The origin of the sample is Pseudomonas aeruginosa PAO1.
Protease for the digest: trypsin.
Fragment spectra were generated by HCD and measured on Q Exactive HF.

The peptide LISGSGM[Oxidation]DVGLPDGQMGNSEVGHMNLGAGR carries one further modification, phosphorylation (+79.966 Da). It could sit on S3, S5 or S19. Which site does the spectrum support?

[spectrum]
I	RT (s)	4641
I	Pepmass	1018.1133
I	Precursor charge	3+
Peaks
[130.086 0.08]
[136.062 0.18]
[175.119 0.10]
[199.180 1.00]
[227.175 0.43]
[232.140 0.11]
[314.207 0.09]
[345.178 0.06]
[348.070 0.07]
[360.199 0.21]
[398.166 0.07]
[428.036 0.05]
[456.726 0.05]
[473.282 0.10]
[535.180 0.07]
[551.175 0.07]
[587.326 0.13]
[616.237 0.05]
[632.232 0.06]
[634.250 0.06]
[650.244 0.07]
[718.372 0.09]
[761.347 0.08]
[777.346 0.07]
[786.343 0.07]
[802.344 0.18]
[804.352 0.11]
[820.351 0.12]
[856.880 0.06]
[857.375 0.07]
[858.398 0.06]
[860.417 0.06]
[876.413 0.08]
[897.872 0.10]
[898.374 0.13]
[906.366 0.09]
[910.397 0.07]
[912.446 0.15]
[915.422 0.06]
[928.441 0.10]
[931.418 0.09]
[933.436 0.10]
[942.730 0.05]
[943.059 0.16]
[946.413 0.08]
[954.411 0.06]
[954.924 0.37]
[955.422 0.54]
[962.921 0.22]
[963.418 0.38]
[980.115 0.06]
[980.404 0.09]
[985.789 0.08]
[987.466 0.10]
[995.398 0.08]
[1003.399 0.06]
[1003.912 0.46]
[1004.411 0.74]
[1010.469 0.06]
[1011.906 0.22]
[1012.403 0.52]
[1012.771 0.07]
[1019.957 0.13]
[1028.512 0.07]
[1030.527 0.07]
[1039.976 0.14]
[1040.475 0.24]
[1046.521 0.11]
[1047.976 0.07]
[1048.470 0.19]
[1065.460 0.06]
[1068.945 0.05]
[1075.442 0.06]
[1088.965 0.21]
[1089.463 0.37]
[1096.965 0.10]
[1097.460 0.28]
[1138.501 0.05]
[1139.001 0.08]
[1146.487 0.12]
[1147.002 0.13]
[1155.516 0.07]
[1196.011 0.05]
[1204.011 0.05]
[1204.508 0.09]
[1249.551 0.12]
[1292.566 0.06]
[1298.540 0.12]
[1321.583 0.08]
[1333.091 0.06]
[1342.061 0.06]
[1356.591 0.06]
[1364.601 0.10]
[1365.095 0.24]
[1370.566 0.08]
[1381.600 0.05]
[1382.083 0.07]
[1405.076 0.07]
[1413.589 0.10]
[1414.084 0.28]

The answer is S19, corresponding to LISGSGM[Oxidation]DVGLPDGQMGNS[Phospho]EVGHMNLGAGR. Take y19++ at 1003.912, b11 at 1046.521 and y21++ at 1088.965: this evidence fits S19 and not S5. Looking at y19++ at 1003.912, b11 at 1046.521 and y21++ at 1088.965, the match is with S19, not with S3.

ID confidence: very high
What each peak is: 175.119 = y1, 232.140 = y2, 360.199 = y4, 473.282 = y5, 587.326 = y6, 718.372 = y7, 912.446 = y9, 456.726 = y9++, 897.872 = y17++, 1003.912 = y19++, 1088.965 = y21++, 1138.501 = y22++, 1196.011 = y23++, 1413.589 = y28++, 942.730 = y28+++, 227.175 = b2, 314.207 = b3, 777.346 = b8, 876.413 = b9, 933.436 = b10, 1046.521 = b11, 954.924 = y19-H3PO4++, 995.398 = y19-NH3++, 1039.976 = y21-H3PO4++, 1292.566 = y26-H3PO4++, 1364.601 = y28-H3PO4++, 1405.076 = y28-NH3++, 858.398 = b9-H2O, 915.422 = b10-H2O, 1028.512 = b11-H2O, 199.180 = a2, 345.178 = ISGS internal, 398.166 = PDGQ internal, 898.374 = y17++ iso1, 943.059 = y28+++ iso1, 955.422 = y19-H3PO4++ iso1, 1004.411 = y19++ iso1, 1040.475 = y21-H3PO4++ iso1, 1089.463 = y21++ iso1, 1139.001 = y22++ iso1, 1365.095 = y28-H3PO4++ iso1, 1414.084 = y28++ iso1